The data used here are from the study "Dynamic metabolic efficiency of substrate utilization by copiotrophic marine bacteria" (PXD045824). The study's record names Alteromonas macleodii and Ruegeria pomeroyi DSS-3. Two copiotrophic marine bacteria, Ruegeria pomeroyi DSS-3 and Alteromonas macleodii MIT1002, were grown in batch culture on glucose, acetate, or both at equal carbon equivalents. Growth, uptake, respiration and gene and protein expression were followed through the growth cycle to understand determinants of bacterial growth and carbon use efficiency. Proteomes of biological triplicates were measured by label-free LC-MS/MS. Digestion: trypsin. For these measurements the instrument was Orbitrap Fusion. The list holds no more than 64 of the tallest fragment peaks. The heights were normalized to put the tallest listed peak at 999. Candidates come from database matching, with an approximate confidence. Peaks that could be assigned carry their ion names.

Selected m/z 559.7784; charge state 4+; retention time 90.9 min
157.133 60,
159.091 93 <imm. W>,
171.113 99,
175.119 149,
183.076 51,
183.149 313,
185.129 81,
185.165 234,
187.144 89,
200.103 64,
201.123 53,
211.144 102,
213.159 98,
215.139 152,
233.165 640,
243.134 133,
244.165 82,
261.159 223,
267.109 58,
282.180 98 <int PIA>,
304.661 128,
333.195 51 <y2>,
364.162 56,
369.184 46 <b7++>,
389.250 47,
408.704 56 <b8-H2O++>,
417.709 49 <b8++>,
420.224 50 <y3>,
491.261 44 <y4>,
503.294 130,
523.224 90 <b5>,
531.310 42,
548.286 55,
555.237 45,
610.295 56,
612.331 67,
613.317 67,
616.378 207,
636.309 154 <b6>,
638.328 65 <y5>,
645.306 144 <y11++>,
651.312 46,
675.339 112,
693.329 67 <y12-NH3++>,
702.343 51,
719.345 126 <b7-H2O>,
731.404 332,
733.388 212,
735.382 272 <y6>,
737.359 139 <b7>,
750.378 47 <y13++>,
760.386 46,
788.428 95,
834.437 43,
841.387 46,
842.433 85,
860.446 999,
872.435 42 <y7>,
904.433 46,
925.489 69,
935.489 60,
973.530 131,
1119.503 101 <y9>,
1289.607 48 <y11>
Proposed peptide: AAEHNLTPIAVSC(+57.02)HPFASWK
Posterior probability: 99%
PTMs: carbamidomethylation on C13; Elemental formula: C101H150N28O28S; Precursor error: -2.2 ppm; Intensity explained: 23%; From protein: Putative glutamate--cysteine ligase 2 (SPO2209, Q5LRC0); Residues: 92-111